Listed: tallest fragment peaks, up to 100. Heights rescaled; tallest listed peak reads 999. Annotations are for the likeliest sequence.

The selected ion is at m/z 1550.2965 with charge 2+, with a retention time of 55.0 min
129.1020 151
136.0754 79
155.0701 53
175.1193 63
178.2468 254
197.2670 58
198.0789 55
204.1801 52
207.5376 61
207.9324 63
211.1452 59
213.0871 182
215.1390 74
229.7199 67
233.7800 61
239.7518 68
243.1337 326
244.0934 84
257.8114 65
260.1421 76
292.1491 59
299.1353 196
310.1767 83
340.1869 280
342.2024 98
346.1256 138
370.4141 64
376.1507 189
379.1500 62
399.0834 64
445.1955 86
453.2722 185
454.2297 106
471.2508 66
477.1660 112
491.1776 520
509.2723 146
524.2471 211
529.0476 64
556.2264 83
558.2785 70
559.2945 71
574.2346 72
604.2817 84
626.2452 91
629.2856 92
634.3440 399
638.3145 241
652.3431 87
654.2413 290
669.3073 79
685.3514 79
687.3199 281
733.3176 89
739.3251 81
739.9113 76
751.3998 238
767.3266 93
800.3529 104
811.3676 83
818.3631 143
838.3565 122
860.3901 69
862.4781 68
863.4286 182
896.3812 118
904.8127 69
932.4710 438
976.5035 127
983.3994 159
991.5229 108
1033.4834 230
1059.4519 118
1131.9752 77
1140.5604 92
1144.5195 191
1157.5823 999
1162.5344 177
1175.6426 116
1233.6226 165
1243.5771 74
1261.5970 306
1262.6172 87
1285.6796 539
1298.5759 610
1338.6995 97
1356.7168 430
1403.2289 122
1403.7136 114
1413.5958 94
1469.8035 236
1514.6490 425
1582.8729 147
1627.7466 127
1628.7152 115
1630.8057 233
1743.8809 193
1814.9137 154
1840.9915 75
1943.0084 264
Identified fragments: y5 = 634.3440; y8 = 932.4710; y10 = 1157.5823; y11 = 1285.6796; y12 = 1356.7168; y13 = 1469.8035; y14 = 1582.8729; b2 = 243.1337; b3 = 342.2024; b5 = 558.2785; b6 = 687.3199; b7 = 818.3631; b9 = 1033.4834; b10 = 1162.5344; b11 = 1261.5970; b14 = 1630.8057; b15 = 1743.8809; b16 = 1814.9137; b17 = 1943.0084; b22(2+) = 1233.6226; b24(2+) = 1338.6995; b25(2+) = 1403.2289; y10-NH3 = 1140.5604; b6-H2O = 669.3073; b7-H2O = 800.3529; b10-H2O = 1144.5195; b11-H2O = 1243.5771; b15-H2O(2+) = 863.4286; a2 = 215.1390; int. PL = 211.1452; int. MK = 260.1421; int. PSN = 299.1353; int. PLE = 340.1869; int. SEE = 346.1256; int. EVSE = 445.1955; int. PLEL = 453.2722; int. NPLE = 454.2297; int. SEEM = 477.1660; int. PSNPL = 509.2723; int. PQPSN = 524.2471; int. PSNPLE = 638.3145; imm. Y = 136.0754
Best candidate: IEVSEEMKSEVQQLLAKPQPSNPLELY
Certainty: 99%
Mods: none | Elemental formula: C137H223N33O46S | Share of listed intensity explained: 56% | Backbone bonds with an ion: 17 of 26 | Neutral mass: 3098.578 Da | Order taken from the database: I1-E2, S4-E5, K8-S9, P18-Q19, P20-N22, P23-L24, L26-Y27

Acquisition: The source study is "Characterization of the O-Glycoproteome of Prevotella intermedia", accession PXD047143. Organism: Prevotella intermedia ATCC 25611 = DSM 20706. Peptides were generated by digestion with trypsin. Tandem mass spectra were obtained on Orbitrap Fusion Lumos.